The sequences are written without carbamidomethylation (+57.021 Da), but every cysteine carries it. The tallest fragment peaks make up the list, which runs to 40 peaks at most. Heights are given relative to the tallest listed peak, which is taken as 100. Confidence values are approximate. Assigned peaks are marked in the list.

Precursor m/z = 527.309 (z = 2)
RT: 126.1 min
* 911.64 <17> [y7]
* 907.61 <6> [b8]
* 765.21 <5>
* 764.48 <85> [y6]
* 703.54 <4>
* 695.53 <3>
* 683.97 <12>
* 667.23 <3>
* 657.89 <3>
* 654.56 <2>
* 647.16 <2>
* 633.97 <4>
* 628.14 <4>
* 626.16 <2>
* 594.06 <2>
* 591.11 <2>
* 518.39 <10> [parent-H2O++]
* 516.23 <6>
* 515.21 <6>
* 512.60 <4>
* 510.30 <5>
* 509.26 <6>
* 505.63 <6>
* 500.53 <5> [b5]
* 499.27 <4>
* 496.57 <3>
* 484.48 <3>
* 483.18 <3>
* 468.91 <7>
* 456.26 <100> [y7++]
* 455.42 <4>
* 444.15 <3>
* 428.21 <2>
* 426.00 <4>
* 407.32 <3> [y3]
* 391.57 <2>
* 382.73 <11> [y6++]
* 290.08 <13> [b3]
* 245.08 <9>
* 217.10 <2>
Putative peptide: AAFPLFFIK
Probability: 99%
Other possibilities: none
Monoisotopic mass: 1052.6059 Da
Protein match: 14.7 kDa ribonuclease H-like protein (rnhA, P54162)
Position in protein: 100-108
Taxon: Bacillus subtilis
Order taken from the database: P4-L5, F7-I8

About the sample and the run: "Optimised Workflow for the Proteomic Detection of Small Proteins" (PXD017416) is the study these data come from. Species sampled: Bacillus subtilis subsp. subtilis str. 168. Experimental condition: strain: 168 trp+; material: cells; extract: Lys-C digest; method: LTQ Orbitrap Elite, CID. Spectra were acquired by CID fragmentation. The fragment scans are low resolution (about ±0.5 m/z).